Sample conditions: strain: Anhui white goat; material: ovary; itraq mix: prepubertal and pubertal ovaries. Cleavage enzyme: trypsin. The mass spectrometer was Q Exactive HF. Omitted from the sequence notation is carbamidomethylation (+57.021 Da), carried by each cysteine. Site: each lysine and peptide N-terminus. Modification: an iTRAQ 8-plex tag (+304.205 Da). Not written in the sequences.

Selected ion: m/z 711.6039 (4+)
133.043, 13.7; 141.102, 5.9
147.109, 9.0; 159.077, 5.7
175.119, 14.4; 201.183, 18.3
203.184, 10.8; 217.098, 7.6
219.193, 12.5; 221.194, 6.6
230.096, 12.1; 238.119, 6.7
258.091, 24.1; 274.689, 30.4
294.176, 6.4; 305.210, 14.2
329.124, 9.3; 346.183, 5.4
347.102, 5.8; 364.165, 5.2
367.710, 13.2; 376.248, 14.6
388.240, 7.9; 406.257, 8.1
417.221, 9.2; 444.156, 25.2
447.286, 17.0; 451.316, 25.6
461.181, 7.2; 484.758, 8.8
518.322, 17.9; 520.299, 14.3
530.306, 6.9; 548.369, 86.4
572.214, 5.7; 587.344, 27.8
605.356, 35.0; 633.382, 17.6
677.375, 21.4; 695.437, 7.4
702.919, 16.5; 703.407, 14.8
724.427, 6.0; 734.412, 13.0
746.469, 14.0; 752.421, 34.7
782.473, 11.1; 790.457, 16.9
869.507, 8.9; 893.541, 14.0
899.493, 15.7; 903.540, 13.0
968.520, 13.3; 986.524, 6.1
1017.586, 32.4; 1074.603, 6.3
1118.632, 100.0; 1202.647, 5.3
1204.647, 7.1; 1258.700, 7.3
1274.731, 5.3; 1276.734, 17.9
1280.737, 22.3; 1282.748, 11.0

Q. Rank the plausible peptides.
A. {"AAASFFSASCVPCADQSSFPK": 0.99}

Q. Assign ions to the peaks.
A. 548.369: y2; 605.356: b4; 752.421: b5; 274.689: y2++; 587.344: b4-H2O; 451.316: y1; 444.156: int PCAD; 518.322: b3; 447.286: b2; 899.493: b6; 376.248: b1; 305.210: cleaved tag; 133.043: C(cam) immonium; 968.520: b7-H2O; 734.412: b5-H2O; 782.473: y4; 329.124: int PCA; 869.507: y5; 695.437: y3; 986.524: b7; 724.427: a5; 347.102: int CAD; 572.214: int PCADQ

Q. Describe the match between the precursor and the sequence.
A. The theoretical value, m/z 711.6043, yields a relative error of -0.5 ppm.

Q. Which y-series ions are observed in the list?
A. y1, y2, y3, y4 and y5.

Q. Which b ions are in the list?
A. b1, b2, b3, b4, b5, b6 and b7.

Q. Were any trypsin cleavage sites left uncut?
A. None present.